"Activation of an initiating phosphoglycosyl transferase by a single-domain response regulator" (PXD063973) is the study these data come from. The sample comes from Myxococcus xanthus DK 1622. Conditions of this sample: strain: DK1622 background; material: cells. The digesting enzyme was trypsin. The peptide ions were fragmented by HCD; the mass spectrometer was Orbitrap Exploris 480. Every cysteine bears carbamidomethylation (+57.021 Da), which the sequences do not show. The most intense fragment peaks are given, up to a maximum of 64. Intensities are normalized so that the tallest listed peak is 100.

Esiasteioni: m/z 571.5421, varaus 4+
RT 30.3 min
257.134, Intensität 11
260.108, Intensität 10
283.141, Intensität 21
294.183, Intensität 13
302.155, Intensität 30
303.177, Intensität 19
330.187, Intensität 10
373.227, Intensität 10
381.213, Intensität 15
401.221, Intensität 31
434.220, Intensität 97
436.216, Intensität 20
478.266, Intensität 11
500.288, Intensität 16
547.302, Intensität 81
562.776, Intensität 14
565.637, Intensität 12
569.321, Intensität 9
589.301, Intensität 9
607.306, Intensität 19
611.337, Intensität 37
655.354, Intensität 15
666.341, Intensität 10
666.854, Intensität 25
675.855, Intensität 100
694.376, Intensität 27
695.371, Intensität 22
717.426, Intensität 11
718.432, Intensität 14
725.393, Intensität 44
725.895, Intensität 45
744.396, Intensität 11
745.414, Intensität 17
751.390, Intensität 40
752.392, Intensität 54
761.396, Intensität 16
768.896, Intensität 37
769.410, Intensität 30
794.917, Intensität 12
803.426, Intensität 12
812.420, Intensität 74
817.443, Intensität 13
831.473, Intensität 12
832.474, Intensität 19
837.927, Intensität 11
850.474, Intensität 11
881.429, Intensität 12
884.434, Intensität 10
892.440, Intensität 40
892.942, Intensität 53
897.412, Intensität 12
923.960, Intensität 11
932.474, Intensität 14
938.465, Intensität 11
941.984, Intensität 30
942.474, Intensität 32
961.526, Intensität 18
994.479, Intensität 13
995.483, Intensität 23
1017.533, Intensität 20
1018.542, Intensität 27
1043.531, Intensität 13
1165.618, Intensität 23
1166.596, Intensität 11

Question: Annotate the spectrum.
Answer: 294.183 is y2+; 381.213 is y3+; 607.306 is y5+; 817.443 is y7+; 611.337 is y10++; 675.855 is y11++; 725.393 is y12++; 768.896 is y13++; 812.420 is y14++; 892.440 is y15++; 941.984 is y16++; 302.155 is b3+; 401.221 is b4+; 500.288 is b5+; 995.483 is b18++; 589.301 is y5-H2O+; 478.266 is y8-H2O++; 666.854 is y11-H2O++; 803.426 is y14-H2O++; 373.227 is a4+; 330.187 is int. VMV; 725.895 is y12++ 13C; 892.942 is y15++ 13C

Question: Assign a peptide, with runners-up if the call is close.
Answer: AVMVVCSSVETFRPLPESFK - 99%
Likely also present: KLGTGLFGGEGFIMQR (3+), giving 303.177 is y2+; 434.220 is y3+; 547.302 is y4+; 717.426 is b7+; 751.390 is y6+; 831.473 is b9+; 994.479 is y9+; 1017.533 is b11+